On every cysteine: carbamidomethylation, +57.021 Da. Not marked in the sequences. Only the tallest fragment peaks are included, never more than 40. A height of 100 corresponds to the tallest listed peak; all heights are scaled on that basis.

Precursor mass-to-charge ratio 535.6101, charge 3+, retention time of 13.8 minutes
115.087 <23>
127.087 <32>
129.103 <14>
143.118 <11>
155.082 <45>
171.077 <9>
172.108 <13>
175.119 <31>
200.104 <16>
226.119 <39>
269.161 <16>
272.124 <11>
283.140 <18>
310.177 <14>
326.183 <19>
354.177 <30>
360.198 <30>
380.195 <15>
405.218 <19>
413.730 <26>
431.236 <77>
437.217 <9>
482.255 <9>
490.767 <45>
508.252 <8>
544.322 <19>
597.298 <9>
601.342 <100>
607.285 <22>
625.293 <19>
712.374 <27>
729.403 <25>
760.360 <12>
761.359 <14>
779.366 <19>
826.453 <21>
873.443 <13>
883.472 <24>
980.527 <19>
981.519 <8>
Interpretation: GPAGSPGTPGPQGIAGQR, 99%
Elemental formula: C67H109N23O23
Calculated monoisotopic mass: 1603.8067 Da
Matched intensity: 77%
Bond coverage: 12 of 17
From protein: Collagen alpha-1(I) chain (Col1a1, P11087)
Position in protein: 930-947
Precursor neutral mass: 1603.808 Da
Termini: one end was not made by the enzyme
Order taken from the database: G1-P2, S5-T8, G16-Q17
Peak annotations: 127.087 -> a2, 155.082 -> b2, 175.119 -> y1, 226.119 -> b3, 283.140 -> b4, 360.198 -> y3, 380.195 -> internal PGPQ, 405.218 -> y8-NH3++, 413.730 -> y8++, 431.236 -> y4, 437.217 -> internal PGPQG, 482.255 -> y10-NH3++, 490.767 -> y10++, 544.322 -> y5, 597.298 -> a8, 601.342 -> y6, 607.285 -> b8-H2O, 625.293 -> b8, 712.374 -> y7-NH3, 729.403 -> y7, 761.359 -> b10-H2O, 779.366 -> b10, 826.453 -> y8, 883.472 -> y9, 980.527 -> y10

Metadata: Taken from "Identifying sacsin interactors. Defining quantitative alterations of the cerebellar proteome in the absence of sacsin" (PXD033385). Species listed for the study: Homo sapiens and Mus musculus. The study asks what sacsin, the protein lost in the neurodegenerative ataxia ARSACS, does in neurons. Endogenous sacsin was immunoprecipitated from SH-SY5Y cells differentiated into neurons, with SACS knockout cells as the negative control, to find its interactors. Label-free proteomics compared cerebella of 5-month-old Sacs knockout and wild-type mice (3 each, each injected twice). Experimental condition: strain: SH-SY5Y; material: SH-SY5Y cells differentiated into neurons; genotype: wild type; treatment: anti-sacsin immunoprecipitation; extract: sacsin immunoprecipitation eluate; method: Q Exactive HF. The digesting enzyme was trypsin. The method of fragmentation was HCD.